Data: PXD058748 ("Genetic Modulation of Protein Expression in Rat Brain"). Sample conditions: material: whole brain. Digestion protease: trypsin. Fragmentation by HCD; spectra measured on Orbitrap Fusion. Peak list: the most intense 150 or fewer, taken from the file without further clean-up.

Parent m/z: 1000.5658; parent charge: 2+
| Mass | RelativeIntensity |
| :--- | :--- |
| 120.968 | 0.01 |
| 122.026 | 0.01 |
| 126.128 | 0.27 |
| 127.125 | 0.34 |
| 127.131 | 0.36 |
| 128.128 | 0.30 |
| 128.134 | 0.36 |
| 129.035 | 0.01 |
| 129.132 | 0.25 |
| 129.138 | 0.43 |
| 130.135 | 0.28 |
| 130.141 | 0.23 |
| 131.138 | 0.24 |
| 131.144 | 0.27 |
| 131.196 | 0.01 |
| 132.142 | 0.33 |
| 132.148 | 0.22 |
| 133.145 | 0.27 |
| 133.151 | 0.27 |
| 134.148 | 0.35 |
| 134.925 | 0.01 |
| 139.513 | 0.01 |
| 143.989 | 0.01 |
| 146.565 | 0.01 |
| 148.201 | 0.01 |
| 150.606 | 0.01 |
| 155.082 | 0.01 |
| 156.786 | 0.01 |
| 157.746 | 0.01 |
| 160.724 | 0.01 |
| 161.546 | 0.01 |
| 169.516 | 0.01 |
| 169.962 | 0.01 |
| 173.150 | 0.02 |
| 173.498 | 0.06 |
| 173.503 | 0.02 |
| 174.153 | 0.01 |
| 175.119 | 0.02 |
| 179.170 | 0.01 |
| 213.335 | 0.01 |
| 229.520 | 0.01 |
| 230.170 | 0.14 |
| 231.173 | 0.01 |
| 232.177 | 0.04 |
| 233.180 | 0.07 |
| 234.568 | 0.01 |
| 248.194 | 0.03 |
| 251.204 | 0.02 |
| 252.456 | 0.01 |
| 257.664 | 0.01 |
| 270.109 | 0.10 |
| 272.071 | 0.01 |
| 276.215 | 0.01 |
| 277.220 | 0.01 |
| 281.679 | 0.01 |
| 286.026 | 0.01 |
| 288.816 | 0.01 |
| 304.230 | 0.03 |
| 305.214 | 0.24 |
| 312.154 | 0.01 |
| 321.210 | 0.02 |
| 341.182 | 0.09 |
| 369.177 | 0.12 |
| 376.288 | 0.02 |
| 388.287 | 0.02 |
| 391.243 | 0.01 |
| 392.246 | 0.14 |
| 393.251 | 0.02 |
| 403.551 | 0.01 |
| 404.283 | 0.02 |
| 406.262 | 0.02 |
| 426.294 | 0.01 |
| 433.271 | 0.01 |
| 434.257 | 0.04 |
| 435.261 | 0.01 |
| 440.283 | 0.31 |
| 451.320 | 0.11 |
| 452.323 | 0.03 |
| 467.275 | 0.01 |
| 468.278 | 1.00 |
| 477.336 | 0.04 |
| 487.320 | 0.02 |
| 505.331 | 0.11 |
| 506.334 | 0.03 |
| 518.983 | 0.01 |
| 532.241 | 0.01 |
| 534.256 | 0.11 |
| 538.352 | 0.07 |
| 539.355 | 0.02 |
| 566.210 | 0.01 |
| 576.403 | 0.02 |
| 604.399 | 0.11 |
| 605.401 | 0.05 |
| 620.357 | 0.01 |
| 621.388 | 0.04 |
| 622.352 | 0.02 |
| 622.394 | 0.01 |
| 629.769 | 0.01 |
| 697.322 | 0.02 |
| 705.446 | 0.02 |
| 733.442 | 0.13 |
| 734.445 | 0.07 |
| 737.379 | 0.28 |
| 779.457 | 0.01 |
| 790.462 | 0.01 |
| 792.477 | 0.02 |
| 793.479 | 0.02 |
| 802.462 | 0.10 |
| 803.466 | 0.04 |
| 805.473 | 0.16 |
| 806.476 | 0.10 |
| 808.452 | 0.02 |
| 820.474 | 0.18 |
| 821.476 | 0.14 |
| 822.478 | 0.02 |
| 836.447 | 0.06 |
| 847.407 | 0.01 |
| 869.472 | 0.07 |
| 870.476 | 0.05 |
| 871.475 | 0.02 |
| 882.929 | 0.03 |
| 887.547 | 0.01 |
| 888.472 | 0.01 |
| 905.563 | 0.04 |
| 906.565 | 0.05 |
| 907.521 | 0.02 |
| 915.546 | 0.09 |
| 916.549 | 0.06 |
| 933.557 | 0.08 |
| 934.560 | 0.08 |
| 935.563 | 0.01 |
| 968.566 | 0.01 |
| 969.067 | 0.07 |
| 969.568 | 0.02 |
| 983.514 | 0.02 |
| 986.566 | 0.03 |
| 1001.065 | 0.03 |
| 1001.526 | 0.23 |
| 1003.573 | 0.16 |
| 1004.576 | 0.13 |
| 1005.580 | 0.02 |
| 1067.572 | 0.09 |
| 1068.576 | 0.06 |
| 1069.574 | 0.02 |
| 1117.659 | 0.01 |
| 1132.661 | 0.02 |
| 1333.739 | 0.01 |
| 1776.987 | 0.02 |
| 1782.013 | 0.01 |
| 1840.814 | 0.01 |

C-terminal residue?
K (lysine).

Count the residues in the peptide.
A total of 13 residues.

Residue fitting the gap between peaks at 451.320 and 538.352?
The gap amounts to 87.032; the matching residue is serine (S) at residue mass 87.032.

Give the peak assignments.
y1 +K(+304.21) (451.320); y2 +S (538.352); y5 +PSM(+15.99) (869.472); y7 +PT (1067.572); b1 +(+304.21)-S (392.246); b2 +L (505.331); b3 +V (604.399); b4 +E (733.442); b5 +S (820.474); b6 +I (933.557); y3-CH4SO (621.388); y5-CH4SO (805.473); y7-CH4SO (1003.573); b2-H2O (487.320); b5-H2O (802.462); b6-H2O (915.546); a2 (477.336); a3 (576.403); a4 (705.446); a5 (792.477); a6 (905.563); parent-CH4SO++ (968.566); tag ion (305.214); reporter (126.128); reporter (127.125); reporter (127.131); reporter (128.128); reporter (128.134); reporter (129.132); reporter (129.138); reporter (130.135); reporter (130.141); reporter (131.138); reporter (131.144); reporter (132.142); reporter (132.148); reporter (133.145); reporter (133.151); reporter (134.148); b1 isotope (393.251); y1 isotope (452.323); b2 isotope (506.334); y2 isotope (539.355); b3 isotope (605.401); y3-CH4SO isotope (622.394); b4 isotope (734.445); a5 isotope (793.479); b5-H2O isotope (803.466); y5-CH4SO isotope (806.476); b5 isotope (821.476); b5 2nd isotope (822.478); y5 isotope (870.476); y5 2nd isotope (871.475); b6-H2O isotope (916.549); b6 isotope (934.560); b6 2nd isotope (935.563); y7-CH4SO isotope (1004.576); y7-CH4SO 2nd isotope (1005.580); y7 isotope (1068.576); y7 2nd isotope (1069.574)

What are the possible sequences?
(+304.21)-SLVESIPTPSM(+15.99)SK(+304.21) - 0.99

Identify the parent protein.
inorganic diphosphatase (Ppa2, D4A830), residues 304 to 316; the same sequence is also encoded elsewhere (other genes: 1).

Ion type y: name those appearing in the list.
y1, y2, y5 and y7.

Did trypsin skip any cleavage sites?
None present.

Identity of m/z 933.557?
Ion b6 is the peak at m/z 933.557: the first 6 residues (SLVESI), charge 1+.